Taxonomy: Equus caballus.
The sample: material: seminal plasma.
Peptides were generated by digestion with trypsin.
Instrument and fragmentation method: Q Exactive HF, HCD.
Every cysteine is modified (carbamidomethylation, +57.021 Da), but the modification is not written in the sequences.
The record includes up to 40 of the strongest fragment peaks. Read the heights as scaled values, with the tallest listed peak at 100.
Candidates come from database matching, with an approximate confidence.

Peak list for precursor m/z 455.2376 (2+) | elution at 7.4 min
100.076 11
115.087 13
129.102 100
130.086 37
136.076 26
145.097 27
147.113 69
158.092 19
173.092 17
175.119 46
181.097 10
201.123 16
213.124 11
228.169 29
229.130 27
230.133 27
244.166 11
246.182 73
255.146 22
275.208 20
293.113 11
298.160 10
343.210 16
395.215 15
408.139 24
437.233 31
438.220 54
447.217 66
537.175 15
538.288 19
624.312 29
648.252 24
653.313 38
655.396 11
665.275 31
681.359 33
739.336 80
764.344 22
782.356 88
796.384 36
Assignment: LDYQDKK
ID confidence: 0.95
Could also be: -
PTMs: none
Matched intensity: 27%
Bond coverage: 4 of 6
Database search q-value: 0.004
Protein: Alpha-mannosidase (MAN2B1, A0A3Q2L4I6)
Taxon: Equus caballus
Measured neutral mass: 908.461 Da
Fragment ions: 129.10 is y1-H2O; 130.09 is y1-NH3; 136.08 is immonium Y; 147.11 is y1; 201.12 is a2; 275.21 is y2; 681.36 is y5; 796.38 is y6